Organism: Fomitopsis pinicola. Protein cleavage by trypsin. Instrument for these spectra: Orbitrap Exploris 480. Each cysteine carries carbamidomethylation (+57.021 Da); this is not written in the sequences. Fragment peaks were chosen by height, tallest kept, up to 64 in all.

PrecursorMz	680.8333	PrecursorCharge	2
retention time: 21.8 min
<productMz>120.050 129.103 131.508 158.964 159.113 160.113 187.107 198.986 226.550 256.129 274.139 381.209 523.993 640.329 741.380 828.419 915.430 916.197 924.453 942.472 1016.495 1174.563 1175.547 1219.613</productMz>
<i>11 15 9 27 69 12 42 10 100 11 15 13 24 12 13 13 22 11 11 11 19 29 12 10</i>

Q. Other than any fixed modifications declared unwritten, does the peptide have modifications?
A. None to report.

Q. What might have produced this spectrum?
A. SVSATSSTASTFSK - 0.99

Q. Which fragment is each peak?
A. y3 at 381.21, y6 at 640.33, y7 at 741.38, y8 at 828.42, y9 at 915.43, y10 at 1016.50, y12 at 1174.56, b2 at 187.11, b3 at 274.14, y1-18 at 129.10, b3-18 at 256.13, a2 at 159.11

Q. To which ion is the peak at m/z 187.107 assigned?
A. At m/z 187.107: b2, corresponding to the first 2 residues (SV), charge 1+.

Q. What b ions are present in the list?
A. b2 and b3.

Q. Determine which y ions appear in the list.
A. y3, y6, y7, y8, y9, y10 and y12.